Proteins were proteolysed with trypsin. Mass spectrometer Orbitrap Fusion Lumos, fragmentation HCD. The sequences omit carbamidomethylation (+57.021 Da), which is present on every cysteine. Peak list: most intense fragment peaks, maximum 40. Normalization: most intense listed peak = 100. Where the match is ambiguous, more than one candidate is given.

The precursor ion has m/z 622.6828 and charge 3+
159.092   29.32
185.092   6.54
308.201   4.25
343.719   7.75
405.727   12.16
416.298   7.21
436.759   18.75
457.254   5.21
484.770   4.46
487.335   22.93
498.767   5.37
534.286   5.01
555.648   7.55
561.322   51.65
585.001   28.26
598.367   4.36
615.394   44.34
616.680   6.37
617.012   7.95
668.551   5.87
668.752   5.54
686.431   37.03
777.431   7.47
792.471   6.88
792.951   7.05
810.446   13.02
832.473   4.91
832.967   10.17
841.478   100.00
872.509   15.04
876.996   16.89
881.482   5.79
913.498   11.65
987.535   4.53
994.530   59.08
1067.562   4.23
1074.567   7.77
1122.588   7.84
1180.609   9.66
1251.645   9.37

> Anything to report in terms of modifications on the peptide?
Affirmative: acetylation on the N-terminus.

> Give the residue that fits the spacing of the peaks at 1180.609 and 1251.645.
The gap comes to 71.036. The residue that fits is alanine (A), residue mass 71.037.

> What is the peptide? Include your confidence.
  [Acetyl]-AAPLRIQSDWAQALRK | 0.99

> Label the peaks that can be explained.
841.478 = y14++; 994.530 = b9; 561.322 = y14+++; 615.394 = y5; 686.431 = y6; 159.092 = W immonium; 585.001 = y15+++; 487.335 = y4; 436.759 = y7++; 876.996 = y15++; 872.509 = y7; 832.967 = y14-NH3++; 1180.609 = b10; 1251.645 = b11; 617.012 = precursor-NH3+++; 1074.567 = y9; 343.719 = y6++; 416.298 = y3; 792.951 = y13++; 792.471 = b7; 185.092 = b2; 616.680 = precursor-H2O+++; 832.473 = y14-H2O++; 987.535 = y8; 598.367 = y5-NH3; 308.201 = y5++